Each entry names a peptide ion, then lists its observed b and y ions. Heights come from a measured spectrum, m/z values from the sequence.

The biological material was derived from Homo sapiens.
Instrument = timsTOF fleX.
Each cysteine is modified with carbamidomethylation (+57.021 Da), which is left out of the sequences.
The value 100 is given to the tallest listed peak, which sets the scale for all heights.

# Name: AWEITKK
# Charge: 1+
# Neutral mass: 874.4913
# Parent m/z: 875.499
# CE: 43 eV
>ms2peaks
1) (729.393, 55) = b6
2) (618.382, 56) = y5
3) (601.298, 53) = b5
4) (489.340, 100) = y4
5) (387.166, 83) = b3
6) (376.255, 85) = y3
7) (275.208, 83) = y2

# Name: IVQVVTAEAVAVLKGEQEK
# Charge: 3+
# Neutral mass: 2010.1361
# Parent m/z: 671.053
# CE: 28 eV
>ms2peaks
1) (1100.631, 12) = y10
2) (949.533, 27) = y18++
3) (930.525, 5) = y8
4) (899.999, 20) = y17++
5) (835.970, 19) = y16++
6) (786.436, 27) = y15++
7) (736.901, 15) = y14++
8) (718.373, 16) = y6
9) (686.378, 100) = y13++
10) (590.278, 23) = y5
11) (586.338, 68) = y11++
12) (539.355, 14) = b5
13) (440.287, 25) = b4
14) (416.232, 67) = y7++
15) (404.214, 51) = y3

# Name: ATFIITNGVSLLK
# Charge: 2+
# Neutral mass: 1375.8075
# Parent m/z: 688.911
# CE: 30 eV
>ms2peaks
1) (1230.709, 22) = b12
2) (1204.730, 31) = y11
3) (1117.625, 18) = b11
4) (1057.662, 22) = y10
5) (944.578, 38) = y9
6) (917.509, 4) = b9
7) (831.493, 100) = y8
8) (818.441, 13) = b8
9) (761.419, 18) = b7
10) (730.446, 31) = y7
11) (647.376, 26) = b6
12) (616.403, 43) = y6
13) (559.381, 37) = y5
14) (546.329, 29) = b5
15) (460.313, 21) = y4
16) (433.245, 61) = b4
17) (373.281, 16) = y3
18) (320.160, 32) = b3

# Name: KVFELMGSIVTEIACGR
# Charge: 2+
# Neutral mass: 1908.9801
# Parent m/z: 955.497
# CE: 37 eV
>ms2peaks
1) (1406.713, 24) = y13
2) (1162.589, 32) = y11
3) (1104.612, 26) = b10
4) (1018.535, 22) = y9
5) (1005.544, 65) = b9
6) (806.383, 28) = y7
7) (705.335, 100) = y6

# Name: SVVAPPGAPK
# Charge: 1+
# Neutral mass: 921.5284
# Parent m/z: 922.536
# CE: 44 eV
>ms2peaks
1) (736.435, 39) = y8
2) (679.377, 55) = b8
3) (637.367, 42) = y7
4) (608.340, 52) = b7
5) (566.330, 100) = y6
6) (357.213, 50) = b4

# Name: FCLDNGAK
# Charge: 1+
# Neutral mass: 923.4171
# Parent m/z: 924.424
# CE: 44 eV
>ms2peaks
1) (778.319, 38) = b7
2) (777.356, 38) = y7
3) (617.325, 21) = y6
4) (536.217, 24) = b4
5) (504.241, 33) = y5
6) (421.190, 56) = b3
7) (389.214, 100) = y4
8) (275.171, 41) = y3

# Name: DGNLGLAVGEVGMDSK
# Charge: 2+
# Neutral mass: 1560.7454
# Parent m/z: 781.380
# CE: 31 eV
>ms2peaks
1) (1162.577, 15) = y12
2) (1105.556, 5) = y11
3) (1025.526, 11) = b11
4) (992.472, 46) = y10
5) (926.458, 32) = b10
6) (921.435, 29) = y9
7) (822.366, 100) = y8
8) (797.415, 24) = b9
9) (765.345, 44) = y7
10) (740.394, 13) = b8
11) (641.325, 33) = b7
12) (636.302, 20) = y6
13) (570.288, 74) = b6
14) (537.234, 65) = y5
15) (457.204, 10) = b5
16) (400.183, 46) = b4
17) (349.172, 73) = y3
18) (287.099, 38) = b3

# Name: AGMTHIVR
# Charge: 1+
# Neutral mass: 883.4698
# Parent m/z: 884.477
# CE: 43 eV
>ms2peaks
1) (710.365, 47) = b7
2) (625.378, 84) = y5
3) (611.297, 54) = b6
4) (498.213, 100) = b5
5) (387.271, 38) = y3
6) (274.187, 47) = y2

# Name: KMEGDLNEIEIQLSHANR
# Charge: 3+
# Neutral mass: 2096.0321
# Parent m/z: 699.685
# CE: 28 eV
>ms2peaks
1) (1400.673, 17) = b12
2) (1159.530, 39) = b10
3) (1067.559, 39) = y9
4) (984.976, 65) = y17++
5) (938.517, 48) = y8
6) (919.456, 44) = y16++
7) (917.403, 40) = b8
8) (826.424, 45) = y14++
9) (825.433, 48) = y7
10) (788.361, 48) = b7
11) (768.910, 45) = y13++
12) (712.368, 57) = y12++
13) (697.374, 49) = y6
14) (674.318, 25) = b6
15) (636.811, 78) = b11++
16) (584.290, 60) = y5
17) (561.234, 59) = b5
18) (497.258, 37) = y4
19) (469.762, 100) = y8++
20) (459.205, 69) = b8++
21) (360.199, 93) = y3

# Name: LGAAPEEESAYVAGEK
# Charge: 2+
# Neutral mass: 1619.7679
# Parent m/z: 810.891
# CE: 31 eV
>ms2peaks
1) (1308.595, 56) = y12
2) (1211.543, 54) = y11
3) (824.415, 30) = y8
4) (666.346, 94) = y6
5) (410.240, 62) = b5
6) (313.187, 100) = b4

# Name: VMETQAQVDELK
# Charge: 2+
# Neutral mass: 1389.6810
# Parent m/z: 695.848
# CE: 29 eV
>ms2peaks
1) (1291.620, 19) = y11
2) (1160.579, 20) = y10
3) (1131.499, 26) = b10
4) (1031.537, 20) = y9
5) (1002.456, 34) = b9
6) (930.489, 51) = y8
7) (887.429, 11) = b8
8) (802.430, 61) = y7
9) (788.361, 11) = b7
10) (731.393, 47) = y6
11) (660.302, 28) = b6
12) (603.335, 48) = y5
13) (589.265, 20) = b5
14) (504.266, 27) = y4
15) (461.206, 49) = b4
16) (389.239, 30) = y3
17) (360.159, 100) = b3

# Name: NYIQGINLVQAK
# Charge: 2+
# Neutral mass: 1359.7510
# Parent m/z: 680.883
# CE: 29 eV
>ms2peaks
1) (1143.616, 43) = b10
2) (1083.652, 18) = y10
3) (1015.557, 35) = b9
4) (970.568, 62) = y9
5) (916.489, 40) = b8
6) (842.509, 41) = y8
7) (803.405, 31) = b7
8) (785.488, 45) = y7
9) (689.362, 15) = b6
10) (672.404, 54) = y6
11) (576.278, 33) = b5
12) (558.361, 22) = y5
13) (519.256, 8) = b4
14) (445.277, 22) = y4
15) (391.198, 100) = b3
16) (346.208, 40) = y3
17) (278.114, 45) = b2

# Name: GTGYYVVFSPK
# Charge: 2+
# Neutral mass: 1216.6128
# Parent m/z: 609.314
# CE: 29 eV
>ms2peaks
1) (1059.551, 49) = y9
2) (839.466, 42) = y7
3) (676.403, 54) = y6
4) (577.334, 65) = y5
5) (542.225, 100) = b5